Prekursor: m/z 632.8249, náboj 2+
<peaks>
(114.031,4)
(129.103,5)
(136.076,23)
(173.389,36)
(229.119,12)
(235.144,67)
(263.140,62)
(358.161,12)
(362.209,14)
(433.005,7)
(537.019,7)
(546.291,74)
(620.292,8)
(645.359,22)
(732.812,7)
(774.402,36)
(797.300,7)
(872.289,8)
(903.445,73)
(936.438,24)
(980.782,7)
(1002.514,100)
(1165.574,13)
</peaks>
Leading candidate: VYVEEVPSSQK
ID confidence: 0.99
Next best: none close
Molecular formula: C56H89N13O20; Share of listed intensity explained: 83%; Cleavages seen: 7 of 10; Observed mass: 1263.635 Da; Specificity: one end was not made by the enzyme; Residues whose order the peaks leave open: P7-S8, S9-K11
Peaks accounted for: [(1002.514, "y9"), (546.291, "y5"), (903.445, "b8"), (235.144, "a2"), (263.140, "b2"), (774.402, "y7"), (136.076, "Imm-Y"), (645.359, "y6"), (362.209, "b3"), (1165.574, "y10"), (229.119, "internal VE"), (358.161, "internal VEE"), (620.292, "b5"), (129.103, "y1-H2O")]

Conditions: Source organism: Ferrimicrobium acidiphilum DSM 19497. Enzymatic digestion was performed using trypsin. Acquired on Orbitrap Fusion with HCD.